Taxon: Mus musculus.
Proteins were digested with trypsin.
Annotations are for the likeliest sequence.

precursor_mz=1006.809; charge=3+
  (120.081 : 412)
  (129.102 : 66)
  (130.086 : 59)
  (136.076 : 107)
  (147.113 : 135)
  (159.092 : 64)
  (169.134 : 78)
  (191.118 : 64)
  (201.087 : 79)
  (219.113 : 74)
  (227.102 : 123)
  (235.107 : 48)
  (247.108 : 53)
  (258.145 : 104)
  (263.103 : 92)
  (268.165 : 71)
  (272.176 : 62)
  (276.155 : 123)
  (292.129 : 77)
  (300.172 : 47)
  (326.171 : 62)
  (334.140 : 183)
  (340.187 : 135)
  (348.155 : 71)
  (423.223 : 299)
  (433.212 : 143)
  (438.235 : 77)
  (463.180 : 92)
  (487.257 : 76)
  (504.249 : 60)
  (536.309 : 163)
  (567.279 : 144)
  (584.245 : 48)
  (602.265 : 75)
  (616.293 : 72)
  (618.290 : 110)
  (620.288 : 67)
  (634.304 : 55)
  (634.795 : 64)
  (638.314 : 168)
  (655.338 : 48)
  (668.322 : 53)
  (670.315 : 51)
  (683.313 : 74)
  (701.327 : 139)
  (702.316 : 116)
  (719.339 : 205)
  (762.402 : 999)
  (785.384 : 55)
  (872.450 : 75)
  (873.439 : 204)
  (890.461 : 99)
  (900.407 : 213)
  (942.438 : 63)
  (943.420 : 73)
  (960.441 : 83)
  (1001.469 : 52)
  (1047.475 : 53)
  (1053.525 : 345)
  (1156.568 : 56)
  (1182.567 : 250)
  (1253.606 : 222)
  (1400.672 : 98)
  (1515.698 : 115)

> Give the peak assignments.
imm F (120.081); y1-H2O (129.102); y1-NH3 (130.086); imm Y (136.076); y1 (147.113); internal AF-CO (191.118); internal EA (201.087); internal AF (219.113); internal PE (227.102); internal FD-CO (235.107); y2-H2O (258.145); internal FD (263.103); b3-H2O (268.165); y2 (276.155); internal YQ (292.129); internal PVE (326.171); internal SVM(+15.99) (334.140); internal PEL (340.187); internal EAF (348.155); y3 (423.223); b4 (433.212); internal PSGPV (438.235); internal EAFD (463.180); internal PELF (487.257); b5 (504.249); y4 (536.309); internal PSGPVE (567.279); b6 (618.290); b7-CH4SO (655.338); b7-H2O (701.327); b7-NH3 (702.316); b7 (719.339); y6 (762.402); y7-H2O (872.450); y7-NH3 (873.439); y7 (890.461); b10-H2O (942.438); b10-NH3 (943.420); b10 (960.441); y8 (1053.525); b12 (1156.568); y9 (1182.567); y10 (1253.606); y11 (1400.672); y12 (1515.698)

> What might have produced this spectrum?
VSVM(+15.99)ANTPSGPVEAFDFAEYQPELFEK
Conf.: near certain, 99%

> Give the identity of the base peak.
The identity of the m/z 762.402 peak is y6: the last 6 residues (PELFEK), charge 1+.

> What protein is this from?
Collagen alpha-3(VI) chain (Col6a3, E9PWQ3), residues 1884 to 1910.

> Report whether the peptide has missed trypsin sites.
Missed cleavages: none.

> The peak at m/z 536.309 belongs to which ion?
At m/z 536.309 the ion is y4, which denotes the last 4 residues (LFEK), charge 1+.